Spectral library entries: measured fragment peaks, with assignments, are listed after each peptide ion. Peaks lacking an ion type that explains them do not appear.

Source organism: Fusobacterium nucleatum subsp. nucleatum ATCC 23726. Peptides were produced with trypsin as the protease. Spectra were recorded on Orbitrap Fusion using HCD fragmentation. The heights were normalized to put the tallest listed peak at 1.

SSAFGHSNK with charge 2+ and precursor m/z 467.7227
m/z 110.071, intensità 0.228 H immonium
m/z 120.080, intensità 0.663 F immonium
m/z 129.102, intensità 0.835 y1-18
m/z 130.086, intensità 0.177 y1-17
m/z 131.081, intensità 0.217 int SA-28
m/z 147.076, intensità 1.000 a2
m/z 147.113, intensità 0.300 y1
m/z 157.061, intensità 0.696 b2-18
m/z 159.076, intensità 0.137 int SA
m/z 175.071, intensità 0.623 b2
m/z 195.088, intensità 0.283 int GH
m/z 225.098, intensità 0.158 int HS
m/z 228.098, intensità 0.819 b3-18
m/z 246.110, intensità 0.176 b3
m/z 261.155, intensità 0.167 y2
m/z 282.121, intensità 0.175 int GHS
m/z 342.156, intensità 0.281 int FGH
m/z 345.173, intensità 0.323 y6^2
m/z 348.188, intensità 0.533 y3
m/z 380.692, intensità 0.230 y7^2
m/z 413.197, intensità 0.150 int AFGH
m/z 424.210, intensità 0.259 y8^2
m/z 485.249, intensità 0.326 y4
m/z 525.242, intensità 0.206 y5-17
m/z 542.270, intensità 0.949 y5
m/z 671.332, intensità 0.147 y6-18
m/z 672.322, intensità 0.185 y6-17
m/z 689.339, intensità 0.743 y6
m/z 760.378, intensità 0.529 y7
Estimated confidence: high, 99%

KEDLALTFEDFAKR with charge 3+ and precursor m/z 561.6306
m/z 175.121, intensità 0.479 y1
m/z 197.130, intensità 0.169 int LT-18
m/z 201.126, intensità 0.168 int DL-28
m/z 215.141, intensità 0.443 int LT
m/z 221.130, intensità 0.209 int TF-28
m/z 229.121, intensità 0.149 int DL
m/z 249.126, intensità 0.171 int TF
m/z 300.159, intensità 0.346 int DLA
m/z 303.211, intensità 0.236 y2
m/z 374.253, intensità 0.222 y3
m/z 456.736, intensità 0.173 y7^2
m/z 486.260, intensità 0.177 b4
m/z 507.263, intensità 0.160 y8^2
m/z 521.322, intensità 0.676 y4
m/z 540.271, intensità 0.175 b5-17
m/z 557.297, intensità 0.525 b5
m/z 636.349, intensità 0.889 y5
m/z 670.378, intensità 0.382 b6
m/z 747.379, intensità 0.209 y6-18
m/z 753.414, intensità 0.247 b7-18
m/z 765.390, intensità 1.000 y6
m/z 771.424, intensità 0.288 b7
m/z 912.455, intensità 0.720 y7
m/z 1013.504, intensità 0.544 y8
m/z 1126.587, intensità 0.159 y9
Estimated confidence: high, 99%